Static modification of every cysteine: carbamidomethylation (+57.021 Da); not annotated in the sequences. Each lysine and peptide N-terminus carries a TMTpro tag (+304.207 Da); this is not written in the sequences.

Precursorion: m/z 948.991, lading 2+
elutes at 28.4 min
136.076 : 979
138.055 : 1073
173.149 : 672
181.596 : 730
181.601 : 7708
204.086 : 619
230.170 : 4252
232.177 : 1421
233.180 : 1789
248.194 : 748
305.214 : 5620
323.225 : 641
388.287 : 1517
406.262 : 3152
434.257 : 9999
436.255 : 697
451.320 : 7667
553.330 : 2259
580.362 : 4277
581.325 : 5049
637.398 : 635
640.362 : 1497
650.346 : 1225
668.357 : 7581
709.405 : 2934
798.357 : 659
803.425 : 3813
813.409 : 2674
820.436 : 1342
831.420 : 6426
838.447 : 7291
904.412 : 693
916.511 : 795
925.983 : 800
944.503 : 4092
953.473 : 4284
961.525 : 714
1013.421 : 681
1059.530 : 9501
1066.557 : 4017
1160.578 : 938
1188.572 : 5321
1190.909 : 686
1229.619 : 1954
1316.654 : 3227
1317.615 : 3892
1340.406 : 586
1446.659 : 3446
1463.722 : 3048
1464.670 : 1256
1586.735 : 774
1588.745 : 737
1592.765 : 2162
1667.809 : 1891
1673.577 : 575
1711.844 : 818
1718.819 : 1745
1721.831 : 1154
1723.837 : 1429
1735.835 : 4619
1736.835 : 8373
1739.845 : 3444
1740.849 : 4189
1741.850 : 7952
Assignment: EFSYLDEEEK, confident, 99%
Share of listed intensity explained: 63% | Protein: DnaJ homolog subfamily C member 2 (Dnajc2, P54103) | Residues: 226-235 | Taxon: Mus musculus | Neutral mass: 1895.967 Da | Order not shown by the fragments: none
What each peak is:
136.076 : 979 Imm-Y
138.055 : 1073 ?
173.149 : 672 ?
181.596 : 730 ?
181.601 : 7708 ?
204.086 : 619 ?
230.170 : 4252 ?
232.177 : 1421 ?
233.180 : 1789 ?
248.194 : 748 ?
305.214 : 5620 intact tag
323.225 : 641 ?
388.287 : 1517 ?
406.262 : 3152 a1
434.257 : 9999 b1
436.255 : 697 ?
451.320 : 7667 y1
553.330 : 2259 a2
580.362 : 4277 y2
581.325 : 5049 b2
637.398 : 635 ?
640.362 : 1497 a3
650.346 : 1225 b3-H2O
668.357 : 7581 b3
709.405 : 2934 y3
798.357 : 659 ?
803.425 : 3813 a4
813.409 : 2674 b4-H2O
820.436 : 1342 y4-H2O
831.420 : 6426 b4
838.447 : 7291 y4
904.412 : 693 ?
916.511 : 795 a5
925.983 : 800 ?
944.503 : 4092 b5
953.473 : 4284 y5
961.525 : 714 ?
1013.421 : 681 ?
1059.530 : 9501 b6
1066.557 : 4017 y6
1160.578 : 938 a7
1188.572 : 5321 b7
1190.909 : 686 ?
1229.619 : 1954 y7
1316.654 : 3227 y8
1317.615 : 3892 b8
1340.406 : 586 ?
1446.659 : 3446 b9
1463.722 : 3048 y9
1464.670 : 1256 ?
1586.735 : 774 ?
1588.745 : 737 ?
1592.765 : 2162 ?
1667.809 : 1891 ?
1673.577 : 575 ?
1711.844 : 818 ?
1718.819 : 1745 ?
1721.831 : 1154 ?
1723.837 : 1429 ?
1735.835 : 4619 ?
1736.835 : 8373 ?
1739.845 : 3444 ?
1740.849 : 4189 ?
1741.850 : 7952 ?

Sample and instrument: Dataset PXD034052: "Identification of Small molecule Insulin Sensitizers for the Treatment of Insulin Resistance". Sample organism: Mus musculus. Sample conditions: multiplex: pooled TMTpro-16plex channels of mixed experimental conditions. The protease here was trypsin. Fragmentation: HCD; instrument: Orbitrap Eclipse.